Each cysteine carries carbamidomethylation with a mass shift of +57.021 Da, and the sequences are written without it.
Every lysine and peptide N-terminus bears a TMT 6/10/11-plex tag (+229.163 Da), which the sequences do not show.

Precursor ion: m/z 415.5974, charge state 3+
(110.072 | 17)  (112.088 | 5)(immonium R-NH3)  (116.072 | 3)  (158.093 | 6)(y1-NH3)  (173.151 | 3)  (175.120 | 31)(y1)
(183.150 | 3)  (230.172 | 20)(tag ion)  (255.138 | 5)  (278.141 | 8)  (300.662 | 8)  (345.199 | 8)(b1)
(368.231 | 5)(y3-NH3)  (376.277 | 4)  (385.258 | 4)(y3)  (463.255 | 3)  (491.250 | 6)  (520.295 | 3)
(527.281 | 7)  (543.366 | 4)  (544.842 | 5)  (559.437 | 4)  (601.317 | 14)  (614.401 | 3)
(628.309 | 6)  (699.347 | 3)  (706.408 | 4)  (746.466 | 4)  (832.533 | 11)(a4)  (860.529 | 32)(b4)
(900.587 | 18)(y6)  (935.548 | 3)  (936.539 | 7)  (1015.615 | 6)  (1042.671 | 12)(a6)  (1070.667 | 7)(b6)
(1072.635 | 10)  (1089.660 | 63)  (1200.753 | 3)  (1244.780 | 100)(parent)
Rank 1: DTGKPLR (80%)

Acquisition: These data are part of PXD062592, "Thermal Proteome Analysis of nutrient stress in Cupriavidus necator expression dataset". Derived from Cupriavidus necator H16. The digesting enzyme was trypsin. Data acquired on Q Exactive. Peaks come from MaxQuant's processed lists, in which most multiply charged fragments are given as 1+.